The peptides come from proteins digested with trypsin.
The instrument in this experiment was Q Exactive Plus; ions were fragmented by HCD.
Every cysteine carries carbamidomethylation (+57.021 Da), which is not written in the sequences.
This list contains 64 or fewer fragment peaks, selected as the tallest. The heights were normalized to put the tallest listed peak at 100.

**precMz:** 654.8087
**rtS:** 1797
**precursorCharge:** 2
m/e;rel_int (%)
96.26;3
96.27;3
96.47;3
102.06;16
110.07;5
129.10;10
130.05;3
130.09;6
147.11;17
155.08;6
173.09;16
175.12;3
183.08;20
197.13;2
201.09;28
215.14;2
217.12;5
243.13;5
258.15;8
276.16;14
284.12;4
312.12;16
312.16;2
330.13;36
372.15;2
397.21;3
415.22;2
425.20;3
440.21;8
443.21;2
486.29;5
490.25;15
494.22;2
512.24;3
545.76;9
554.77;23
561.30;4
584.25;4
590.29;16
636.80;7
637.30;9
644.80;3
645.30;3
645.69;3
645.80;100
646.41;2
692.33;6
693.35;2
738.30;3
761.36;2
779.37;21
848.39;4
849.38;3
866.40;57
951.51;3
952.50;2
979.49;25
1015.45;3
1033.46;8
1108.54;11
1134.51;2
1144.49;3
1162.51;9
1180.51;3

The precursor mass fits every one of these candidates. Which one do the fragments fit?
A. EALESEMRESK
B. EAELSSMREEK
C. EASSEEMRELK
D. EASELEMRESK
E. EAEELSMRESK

Candidate B.

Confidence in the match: 99%
Labelled peaks:
102.06	a1
129.10	y1-H2O
130.09	y1-NH3
147.11	y1
173.09	a2
183.08	b2-H2O
201.09	b2
215.14	int. EL-CO
243.13	int. EL
258.15	y2-H2O
276.16	y2
312.12	b3-H2O
330.13	b3
415.22	a4
425.20	b4-H2O
443.21	b4
490.25	y8 2+
512.24	b5-H2O
545.76	y9-H2O 2+
554.77	y9 2+
561.30	y4
590.29	y10 2+
645.80	precursor-H2O 2+
692.33	y5
761.36	y6-H2O
779.37	y6
848.39	y7-H2O
849.38	y7-NH3
866.40	y7
979.49	y8
1015.45	b9-H2O
1033.46	b9
1108.54	y9
1134.51	a10
1144.49	b10-H2O
1162.51	b10